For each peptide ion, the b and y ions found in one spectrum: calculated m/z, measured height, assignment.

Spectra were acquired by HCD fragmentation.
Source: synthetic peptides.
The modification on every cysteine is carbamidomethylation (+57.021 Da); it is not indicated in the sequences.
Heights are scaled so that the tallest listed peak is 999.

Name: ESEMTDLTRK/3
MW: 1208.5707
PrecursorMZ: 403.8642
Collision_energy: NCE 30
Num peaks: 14
147.113 230 y1
202.634 40 y3^2
217.082 490 b2
259.176 420 y4^2
303.214 140 y2
316.690 300 y5^2
367.214 999 y6^2
432.734 619 y7^2
497.255 200 y8^2
517.346 899 y4
540.771 110 y9^2
632.373 959 y5
733.420 859 y6
864.461 120 y7

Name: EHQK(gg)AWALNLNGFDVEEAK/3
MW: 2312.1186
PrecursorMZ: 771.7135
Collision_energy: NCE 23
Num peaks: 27
147.113 90 y1
218.150 80 y2
267.109 120 b2
347.193 70 y3
395.167 50 b3
476.235 110 y4
483.233 120 b7^2
539.775 210 b8^2
561.277 70 y10^2
575.304 120 y5
596.797 250 b9^2
618.299 50 y11^2
637.305 40 b4
653.339 390 b10^2
690.330 230 y6
708.342 70 b5
710.359 160 y13^2
738.871 70 b12^2
837.399 180 y7
838.918 50 y15^2
894.420 689 y8
965.459 190 b7
1008.463 999 y9
1078.543 160 b8
1121.547 340 y10
1192.586 100 b9
1235.590 270 y11

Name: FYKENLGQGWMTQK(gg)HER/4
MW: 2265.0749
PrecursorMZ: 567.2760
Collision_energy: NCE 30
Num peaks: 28
175.119 170 y1
271.144 50 y5^3
304.162 130 y2
311.139 100 b2
341.663 40 b5^2
342.183 40 y4^2
406.212 50 y5^2
426.716 40 b7^2
441.220 220 y3
456.736 210 y6^2
522.256 470 y7^2
568.277 210 b4
609.294 40 b14^3
615.296 220 y8^2
643.807 999 y9^2
652.655 230 y15^3
682.320 250 b5
683.358 250 y4
707.009 110 y16^3
707.836 140 y10^2
728.340 160 b12^2
736.347 400 y11^2
795.404 80 b6
811.417 190 y5
852.425 120 b7
912.465 370 y6
914.431 150 y14^2
1043.505 230 y7

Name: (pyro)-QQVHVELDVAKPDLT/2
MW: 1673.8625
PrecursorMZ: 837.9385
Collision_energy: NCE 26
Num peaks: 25
233.150 60 y2
240.098 20 b2
348.177 10 y3
445.229 999 y4
476.225 420 b4
573.324 210 y5
575.294 390 b5
644.361 120 y6
664.354 60 b12^2
668.859 270 y12^2
704.336 270 b6
718.393 50 y13^2
721.867 310 b13^2
743.430 130 y7
778.409 270 b14^2
817.420 190 b7
858.457 100 y8
932.447 340 b8
971.541 90 y9
1031.516 340 b9
1100.583 230 y10
1102.553 460 b10
1199.652 120 y11
1230.648 430 b11
1336.711 20 y12

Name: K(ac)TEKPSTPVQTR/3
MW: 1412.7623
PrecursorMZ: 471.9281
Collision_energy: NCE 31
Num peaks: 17
175.119 40 y1
265.153 60 b4^2
272.160 10 b2
276.167 40 y2
300.677 380 y5^2
401.203 90 b3
404.225 290 y3
443.243 10 y8^2
503.294 230 y4
529.298 470 b4
600.346 999 y5
626.351 50 b5
701.394 70 y6
713.383 60 b6
788.426 40 y7
814.430 90 b7
885.479 10 y8

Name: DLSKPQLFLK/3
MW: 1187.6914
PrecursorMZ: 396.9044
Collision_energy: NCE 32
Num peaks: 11
147.113 259 y1
229.118 74 b2
260.197 148 y2
373.234 240 y6^2
407.265 185 y3
437.281 55 y7^2
480.797 74 y8^2
520.349 166 y4
537.340 19 y9^2
648.408 74 y5
745.461 999 y6

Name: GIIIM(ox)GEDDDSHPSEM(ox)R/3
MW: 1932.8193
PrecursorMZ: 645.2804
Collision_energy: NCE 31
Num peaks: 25
171.113 330 b2
175.119 70 y1
284.197 609 b3
318.145 140 y5^2
322.154 160 y2
386.674 40 y6^2
397.281 70 b4
430.190 80 y7^2
451.197 20 y3
487.703 60 y8^2
538.229 80 y4
545.217 80 y9^2
602.730 140 y10^2
635.282 999 y5
667.252 60 y11^2
695.762 769 y12^2
769.280 809 y13^2
772.341 110 y6
825.822 310 y14^2
859.373 120 y7
882.364 70 y15^2
974.400 70 y8
1089.427 50 y9
1204.453 60 y10
1390.518 70 y12

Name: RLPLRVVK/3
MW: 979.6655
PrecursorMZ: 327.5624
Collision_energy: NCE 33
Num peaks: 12
147.113 210 y1
184.126 30 b3^2
246.181 30 y2
270.192 280 b2
318.719 999 b5^2
356.247 20 y6^2
367.245 50 b3
368.253 130 b6^2
417.787 60 b7^2
480.329 140 b4
614.435 30 y5
711.488 20 y6

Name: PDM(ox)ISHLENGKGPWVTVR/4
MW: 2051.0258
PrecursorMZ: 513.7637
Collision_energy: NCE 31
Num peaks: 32
175.119 333 y1
213.087 361 b2
274.187 55 y2
349.152 416 b6^2
360.122 222 b3
375.235 555 y3
379.221 389 y6^2
405.694 55 b7^2
407.732 55 y7^2
452.586 55 y12^3
470.216 55 b8^2
471.780 28 y8^2
473.206 55 b4
474.303 666 y4
498.272 527 y13^3
500.290 55 y9^2
527.283 194 y14^3
557.312 278 y10^2
560.238 111 b5
564.978 139 y15^3
613.989 166 y16^3
621.833 389 y11^2
648.306 55 b12^2
652.332 749 y17^3
660.383 472 y5
678.375 444 y12^2
697.297 194 b6
746.905 222 y13^2
757.436 416 y6
790.421 278 y14^2
814.457 999 y7
846.963 28 y15^2

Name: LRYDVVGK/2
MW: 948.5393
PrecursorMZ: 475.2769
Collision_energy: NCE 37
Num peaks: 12
147.113 170 y1
204.134 390 y2
270.192 50 b2
274.645 30 b4^2
303.203 70 y3
402.271 20 y4
433.256 10 b3
548.283 999 b4
647.351 589 b5
680.361 20 y6
746.420 140 b6
803.441 90 b7

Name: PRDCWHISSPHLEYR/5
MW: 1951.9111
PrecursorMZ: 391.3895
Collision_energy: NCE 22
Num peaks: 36
127.584 30 b2^2
175.119 60 y1
185.098 70 b3^2
254.161 40 b2
284.790 150 b6^3
290.658 300 y4^2
322.485 60 b7^3
338.182 460 y2
351.496 120 b8^3
359.188 220 y5^2
367.861 190 y9^3
369.188 30 b3
407.714 709 y6^2
413.547 60 y10^3
426.682 919 b6^2
451.230 240 y7^2
458.544 270 b11^3
467.225 639 y3
475.574 70 y11^3
483.224 70 b7^2
494.746 999 y8^2
526.740 50 b8^2
528.917 110 y12^3
539.253 50 b13^3
551.288 220 y9^2
567.260 130 y13^3
570.256 310 b9^2
580.309 460 y4
618.783 160 b10^2
619.293 70 y14^3
619.817 30 y10^2
687.312 60 b11^2
715.298 180 b5
717.368 60 y5
814.421 70 y6
852.357 20 b6